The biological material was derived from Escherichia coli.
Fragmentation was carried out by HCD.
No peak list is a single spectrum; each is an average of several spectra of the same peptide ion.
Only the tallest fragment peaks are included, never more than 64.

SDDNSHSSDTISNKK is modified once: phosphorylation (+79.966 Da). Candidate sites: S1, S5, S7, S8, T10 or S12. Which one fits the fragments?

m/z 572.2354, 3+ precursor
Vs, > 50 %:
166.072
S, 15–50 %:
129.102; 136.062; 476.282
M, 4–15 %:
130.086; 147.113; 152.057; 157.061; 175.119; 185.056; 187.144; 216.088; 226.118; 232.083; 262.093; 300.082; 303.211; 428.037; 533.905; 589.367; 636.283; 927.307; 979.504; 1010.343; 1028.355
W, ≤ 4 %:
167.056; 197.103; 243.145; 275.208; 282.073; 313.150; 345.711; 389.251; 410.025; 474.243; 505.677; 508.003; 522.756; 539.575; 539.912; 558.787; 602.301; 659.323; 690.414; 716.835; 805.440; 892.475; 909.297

On the basis of y11++ at 602.301, y12++ at 659.323 and y13++ at 716.835, the site that fits is S1, not S5. The site that agrees with y10++ at 558.787, y12++ at 659.323 and y9+ at 979.504 is S1 and not S7. The evidence from y10++ at 558.787, y12++ at 659.323 and y9+ at 979.504 fits S1 and not S8. S[+79.9663]DDNSHSSDTISNKK, with S1 as the site.

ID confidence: 0.99
Peak labels: y1+ 147.113 | y2+ 275.208 | y3+ 389.251 | y4+ 476.282 | y5+ 589.367 | y6+ 690.414 | y6++ 345.711 | y7+ 805.440 | y8+ 892.475 | y9+ 979.504 | y10++ 558.787 | y11++ 602.301 | y12++ 659.323 | y13++ 716.835 | y1-H2O+ 129.102 | y1-NH3+ 130.086 | b2-H3PO4+ 185.056 | b3-H3PO4+ 300.082 | b9-H3PO4+ 927.307 | b10-H3PO4+ 1028.355 | precursor-H3PO4+++ 539.575 | precursor-H3PO4+++ M+1 539.912